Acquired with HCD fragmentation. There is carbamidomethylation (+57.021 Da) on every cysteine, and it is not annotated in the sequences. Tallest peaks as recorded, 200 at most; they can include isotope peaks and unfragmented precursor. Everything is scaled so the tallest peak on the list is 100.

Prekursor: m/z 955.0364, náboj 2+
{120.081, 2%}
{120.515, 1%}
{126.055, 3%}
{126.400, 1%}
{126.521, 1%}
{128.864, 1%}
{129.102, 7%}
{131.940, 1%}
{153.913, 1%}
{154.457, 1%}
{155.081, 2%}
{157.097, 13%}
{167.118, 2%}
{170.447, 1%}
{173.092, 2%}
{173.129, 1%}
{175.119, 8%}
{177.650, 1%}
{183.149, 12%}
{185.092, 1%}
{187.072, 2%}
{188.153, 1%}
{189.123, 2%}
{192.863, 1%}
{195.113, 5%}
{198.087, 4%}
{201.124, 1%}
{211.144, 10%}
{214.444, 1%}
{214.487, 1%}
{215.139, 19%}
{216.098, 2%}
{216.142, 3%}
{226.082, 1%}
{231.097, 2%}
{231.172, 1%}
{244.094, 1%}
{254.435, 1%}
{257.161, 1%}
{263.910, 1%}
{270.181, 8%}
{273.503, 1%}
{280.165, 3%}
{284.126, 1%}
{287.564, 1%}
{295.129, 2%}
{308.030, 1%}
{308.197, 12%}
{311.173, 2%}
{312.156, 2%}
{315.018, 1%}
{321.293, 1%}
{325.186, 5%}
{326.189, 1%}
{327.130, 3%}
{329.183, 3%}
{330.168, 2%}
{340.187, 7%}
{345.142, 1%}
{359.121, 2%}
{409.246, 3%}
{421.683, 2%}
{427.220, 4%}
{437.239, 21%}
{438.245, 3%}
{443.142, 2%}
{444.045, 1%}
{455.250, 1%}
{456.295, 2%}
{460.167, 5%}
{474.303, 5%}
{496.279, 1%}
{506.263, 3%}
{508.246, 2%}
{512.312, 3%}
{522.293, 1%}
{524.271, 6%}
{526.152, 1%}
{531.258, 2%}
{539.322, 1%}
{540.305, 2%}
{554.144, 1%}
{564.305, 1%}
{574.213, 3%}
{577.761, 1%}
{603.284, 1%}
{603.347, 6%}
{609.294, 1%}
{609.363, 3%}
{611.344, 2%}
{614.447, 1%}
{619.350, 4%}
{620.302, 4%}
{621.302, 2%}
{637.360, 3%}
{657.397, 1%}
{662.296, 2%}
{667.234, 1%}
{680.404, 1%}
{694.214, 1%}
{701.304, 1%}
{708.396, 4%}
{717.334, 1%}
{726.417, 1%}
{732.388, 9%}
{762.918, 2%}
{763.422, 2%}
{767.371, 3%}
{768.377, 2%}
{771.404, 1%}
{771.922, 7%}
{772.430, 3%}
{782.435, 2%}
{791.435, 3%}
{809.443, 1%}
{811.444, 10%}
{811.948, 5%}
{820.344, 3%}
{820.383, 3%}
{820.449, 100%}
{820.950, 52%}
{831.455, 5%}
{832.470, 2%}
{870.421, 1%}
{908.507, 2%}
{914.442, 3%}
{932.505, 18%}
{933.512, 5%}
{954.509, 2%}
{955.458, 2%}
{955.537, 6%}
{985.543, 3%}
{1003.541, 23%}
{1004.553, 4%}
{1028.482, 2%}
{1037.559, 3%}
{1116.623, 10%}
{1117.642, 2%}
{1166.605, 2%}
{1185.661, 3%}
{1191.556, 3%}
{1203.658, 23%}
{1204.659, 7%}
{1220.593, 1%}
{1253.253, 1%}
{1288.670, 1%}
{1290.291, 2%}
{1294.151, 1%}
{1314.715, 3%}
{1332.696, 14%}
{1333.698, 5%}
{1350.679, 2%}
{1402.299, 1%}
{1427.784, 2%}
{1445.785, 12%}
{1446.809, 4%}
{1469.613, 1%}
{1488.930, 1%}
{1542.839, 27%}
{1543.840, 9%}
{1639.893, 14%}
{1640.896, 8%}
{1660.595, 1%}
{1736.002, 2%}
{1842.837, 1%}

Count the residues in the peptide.
Residues: 17.

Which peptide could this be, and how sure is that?
[+43.0058]-LLPPLESLATVEETVVR [firm, 99%]

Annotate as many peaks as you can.
a1: 129.10
internal AT-H2O: 155.08
b1: 157.10
internal PP-CO: 167.12
internal AT: 173.09
internal SL-CO: 173.13
y1: 175.12
internal LP-CO: 183.15
internal PP: 195.11
internal SL: 201.12
internal LP: 211.14
internal ET: 231.10
y2-NH3: 257.16
b2: 270.18
internal LPP: 308.20
internal LES-H2O: 312.16
internal LES: 330.17
internal PLE: 340.19
internal PLES: 427.22
internal PPLE: 437.24
internal PPLE M+1: 438.25
y4-H2O: 456.30
y4: 474.30
internal PPLES: 524.27
internal PLESL: 540.31
y5: 603.35
internal PLESLA: 611.34
y6: 732.39
y14-H2O²⁺: 762.92
y14-H2O²⁺ M+1: 763.42
y14²⁺: 771.92
y14²⁺ M+1: 772.43
y15-H2O²⁺: 811.44
y15-H2O²⁺ M+1: 811.95
y15²⁺: 820.45
y15²⁺ M+1: 820.95
y7: 831.46
y8: 932.51
y8 M+1: 933.51
y9: 1003.54
y9 M+1: 1004.55
y10: 1116.62
y11: 1203.66
y11 M+1: 1204.66
y12: 1332.70
y12 M+1: 1333.70
y13-H2O: 1427.78
y13: 1445.79
y14: 1542.84
y14 M+1: 1543.84
y15: 1639.89
y15 M+1: 1640.90